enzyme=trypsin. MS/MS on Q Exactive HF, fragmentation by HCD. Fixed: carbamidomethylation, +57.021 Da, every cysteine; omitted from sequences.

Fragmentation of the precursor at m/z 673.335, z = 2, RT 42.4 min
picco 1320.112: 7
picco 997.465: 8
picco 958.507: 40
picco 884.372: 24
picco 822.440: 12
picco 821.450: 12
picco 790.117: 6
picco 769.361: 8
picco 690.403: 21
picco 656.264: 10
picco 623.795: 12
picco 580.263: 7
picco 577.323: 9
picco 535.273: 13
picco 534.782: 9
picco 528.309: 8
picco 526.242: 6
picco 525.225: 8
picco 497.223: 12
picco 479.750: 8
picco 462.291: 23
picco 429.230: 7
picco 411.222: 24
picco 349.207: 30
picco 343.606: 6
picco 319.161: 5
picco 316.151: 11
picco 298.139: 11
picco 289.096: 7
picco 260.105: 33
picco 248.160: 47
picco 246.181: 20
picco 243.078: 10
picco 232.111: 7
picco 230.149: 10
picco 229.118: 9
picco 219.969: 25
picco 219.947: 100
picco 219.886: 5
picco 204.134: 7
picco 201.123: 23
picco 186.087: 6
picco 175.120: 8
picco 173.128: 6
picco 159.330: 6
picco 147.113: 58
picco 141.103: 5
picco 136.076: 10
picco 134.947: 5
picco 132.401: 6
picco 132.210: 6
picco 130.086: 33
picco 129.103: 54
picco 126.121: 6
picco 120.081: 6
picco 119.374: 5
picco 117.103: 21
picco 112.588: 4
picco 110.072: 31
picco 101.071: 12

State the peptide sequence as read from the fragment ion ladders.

A neutral mass of 1344.655 Da follows from the precursor at m/z 673.335 with charge 2+.

Reading from the C-terminal end, the y series starts at water plus a proton (19.018):
y1 147.113: +128.095 = K
y2 248.160: +101.047 = T
y3 349.207: +101.047 = T
y4 462.291: +113.084 = L/I
y5 577.323: +115.032 = D
y6 690.403: +113.080 = L/I
y7 821.450: +131.047 = M
y8 958.507: +137.057 = H
Subtract the last y ion from the whole peptide (MH+): 387.16 = a stretch that the mass alone does not identify

b fragments, read from the N-terminus, starting with one proton (1.007):
b2 260.105: +259.098 = maybe C(+57.02) + V, or M + Q; order not shown
b4 525.225: +265.120 = maybe H + Q; order not shown
b5 656.264: +131.039 = M
b6 769.361: +113.097 = L/I
b7 884.372: +115.011 = D
b8 997.465: +113.093 = L/I
Whole peptide (MH+, less water) minus the last b ion: 330.19 = a stretch that the mass alone does not identify

b 260.105 plus y 958.507 differs from the neutral mass plus two protons by 128.06 = Q

These singly charged ions give only part of the sequence: [259.098]QHMLDLTTK. Each L may be isoleucine.

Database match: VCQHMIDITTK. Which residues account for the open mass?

VC[Carbamidomethyl] weighs 259.099, for the gap of 259.098.
The peptide's calculated mass is 1344.653 Da.

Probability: 99%
Peak identities:
101.071 Imm-Q
110.072 Imm-H
129.103 y1-H2O
130.086 y1-NH3
147.113 y1
201.123 internal ID-CO
229.118 internal ID
230.149 y2-H2O
232.111 a2
248.160 y2
260.105 b2
289.096 internal CQ
349.207 y3
411.222 y7(2+)
462.291 y4
479.750 y8(2+)
525.225 b4
534.782 y9-H2O(2+)
535.273 y9-NH3(2+)
577.323 y5
623.795 y10(2+)
656.264 b5
690.403 y6
769.361 b6
821.450 y7
884.372 b7
958.507 y8
997.465 b8